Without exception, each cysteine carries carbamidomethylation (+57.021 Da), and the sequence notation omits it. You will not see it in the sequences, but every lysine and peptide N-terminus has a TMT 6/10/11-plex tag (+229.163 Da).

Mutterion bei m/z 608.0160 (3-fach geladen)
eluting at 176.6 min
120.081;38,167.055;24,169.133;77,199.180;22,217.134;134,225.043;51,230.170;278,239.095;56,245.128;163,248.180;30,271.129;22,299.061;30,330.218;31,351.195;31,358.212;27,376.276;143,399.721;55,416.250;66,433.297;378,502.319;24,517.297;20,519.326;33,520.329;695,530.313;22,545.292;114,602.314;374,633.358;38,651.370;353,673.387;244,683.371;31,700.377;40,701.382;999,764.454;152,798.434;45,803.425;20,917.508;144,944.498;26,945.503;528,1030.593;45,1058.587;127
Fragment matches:
* 376.276 = y1 +K
* 433.297 = y2 +G
* 520.329 = y3 +S
* 651.370 = y4 +M
* 764.454 = y5 +L
* 416.250 = b1 +W
* 545.292 = b2 +E
* 602.314 = b3 +G
* 701.382 = b4 +V
* 798.434 = b5 +P
* 945.503 = b6 +F
* 1058.587 = b7 +I
* 502.319 = y3-H2O
* 633.358 = y4-H2O
* 683.371 = b4-H2O
* 517.297 = a2
* 673.387 = a4
* 917.508 = a6
* 1030.593 = a7
* 217.134 = int(PF-CO)
* 245.128 = int(PF)
* 358.212 = int(PFI)
* 120.081 = F immonium
* 230.170 = cleaved tag
Best match: WEGVPFILMSGK 99%
Mods: only the fixed ones
Chemical formula: C81[13C]8H138N16[15N]2O20S
Monoisotopic mass: 1821.0265 Da
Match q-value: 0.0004
Protein: GDH/6PGL endoplasmic bifunctional protein (H6PD, O95479)
Measured neutral mass: 1821.026 Da
Stretches of unproven order: none

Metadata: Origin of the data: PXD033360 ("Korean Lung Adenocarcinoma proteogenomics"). The sample is from Homo sapiens. Recorded for this sample: material: lung tissue; clinical group: never-smoker lung adenocarcinoma without EGFR or ALK alteration; extract: tryptic peptides, high-pH reversed-phase fraction, global proteome; fraction: 2. Proteolysis: trypsin. The mass spectrometer used was Q Exactive, with HCD as the fragmentation method.